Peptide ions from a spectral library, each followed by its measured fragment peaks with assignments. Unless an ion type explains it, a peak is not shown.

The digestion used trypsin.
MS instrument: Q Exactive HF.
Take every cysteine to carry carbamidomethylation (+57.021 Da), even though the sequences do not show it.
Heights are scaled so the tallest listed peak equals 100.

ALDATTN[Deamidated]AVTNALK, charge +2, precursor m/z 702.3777
BEGIN PEAKS
147.112 29 y_1
157.133 100 a_2
173.128 26 int. VT-CO
185.128 64 b_2
187.070 7 int. DA
201.123 44 int. VT
229.117 15 int. LD
300.154 91 b_3
546.322 28 y_5
645.388 6 y_6
716.428 16 y_7
831.454 30 y_8
932.500 63 y_9
1033.547 52 y_10
1104.588 7 y_11
1219.610 46 y_12
END PEAKS
Certainty: 0.99